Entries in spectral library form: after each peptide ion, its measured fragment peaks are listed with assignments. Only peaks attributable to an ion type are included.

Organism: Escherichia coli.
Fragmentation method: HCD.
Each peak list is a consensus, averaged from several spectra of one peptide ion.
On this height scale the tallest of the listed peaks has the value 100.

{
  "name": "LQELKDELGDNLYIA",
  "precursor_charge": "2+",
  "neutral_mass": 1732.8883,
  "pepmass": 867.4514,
  "peakList": {"136.0757": [100, "imm Y"],"200.1396": [14, "NL-28 internal"],"203.1391": [34, "y2"],"225.1233": [18, "b2-17"],"228.1347": [23, "NL internal"],"242.1499": [77, "b2"],"244.1296": [17, "KD internal"],"245.0769": [6, "DE internal"],"258.1081": [10, "QE internal"],"287.0984": [14, "GDN internal"],"354.1677": [5, "b3-17"],"371.1924": [34, "b3"],"391.1979": [7, "NLY internal"],"484.2762": [16, "b4"],"571.2872": [26, "b10^2+"],"571.7807": [12, "b10^2+ M+1"],"619.3084": [10, "b11-18^2+"],"619.7996": [28, "b11-17^2+"],"628.3132": [71, "b11^2+"],"675.8469": [6, "b12-18^2+"],"684.8536": [62, "b12^2+"],"727.4004": [9, "b6"],"856.4417": [14, "b7"],"969.5259": [21, "b8"],"1141.5720": [22, "b10"],"1142.5569": [10, "b10 M+1"],"1255.6191": [43, "b11"],"1368.6963": [25, "b12"],"1531.7537": [8, "b13"]}
}
Certainty: 99%

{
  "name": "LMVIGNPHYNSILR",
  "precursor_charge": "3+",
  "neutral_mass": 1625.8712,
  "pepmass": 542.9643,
  "peakList": {"136.0758": [26, "imm Y"],"143.1180": [10, "IG-28 internal"],"158.0916": [5, "y1-17"],"171.1131": [10, "IG internal"],"172.0719": [4, "GN internal"],"173.1287": [13, "SI-28 internal"],"175.1192": [37, "y1"],"183.1130": [7, "SI-18 internal"],"185.1650": [74, "VI-28 internal"],"201.1236": [16, "SI internal"],"203.1212": [15, "MV-28 internal"],"207.1246": [8, "PH-28 internal"],"213.1600": [34, "VI internal"],"217.1371": [100, "a2"],"231.1164": [9, "MV internal"],"235.1195": [25, "PH internal"],"245.1321": [47, "b2"],"270.1812": [6, "VIG internal"],"271.1772": [5, "y2-17"],"285.1564": [9, "IGN internal"],"288.2029": [7, "y2"],"344.2011": [7, "b3"],"451.7459": [29, "y7^2+"],"488.3192": [6, "y4"],"491.2673": [6, "y8-18^2+"],"500.2734": [53, "y8^2+"],"585.8057": [21, "y10^2+"],"602.3629": [18, "y5"],"642.3476": [20, "y11^2+"],"765.4269": [51, "y6"],"902.4857": [18, "y7"],"999.5383": [42, "y8"],"1170.6010": [17, "y10"]}
}
Certainty: 99%

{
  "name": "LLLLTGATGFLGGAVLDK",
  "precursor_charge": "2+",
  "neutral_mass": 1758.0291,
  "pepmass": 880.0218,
  "peakList": {"129.1026": [12, "y1-18"],"130.0866": [6, "y1-17"],"147.1131": [11, "y1"],"187.1443": [5, "LT-28 internal"],"197.1290": [4, "LT-18 internal"],"199.1809": [43, "a2"],"215.1394": [12, "LT internal"],"227.1757": [100, "b2"],"244.1299": [5, "y2-18"],"262.1413": [10, "y2"],"284.1972": [3, "AVL internal"],"285.1566": [4, "GGAV internal"],"310.2131": [12, "LLT-18 internal"],"328.2244": [12, "LLT internal"],"340.2601": [53, "b3"],"343.1994": [5, "LTGA internal"],"375.2252": [12, "y3"],"425.3491": [4, "a4"],"441.3080": [8, "LLLT internal"],"453.3460": [4, "b4"],"456.2841": [5, "y4-18"],"474.2933": [10, "y4"],"536.3821": [3, "b5-18"],"545.3292": [5, "y5"],"602.3494": [11, "y6"],"659.3742": [28, "y7"],"772.4561": [17, "y8"],"919.5247": [9, "y9"],"976.5478": [27, "y10"],"1077.5962": [27, "y11"],"1148.6313": [11, "y12"],"1187.6442": [3, "y13-18"],"1205.6548": [40, "y13"],"1288.6908": [5, "y14-18"],"1306.7032": [42, "y14"],"1419.7878": [12, "y15"],"1532.8634": [4, "y16"]}
}
Certainty: 99%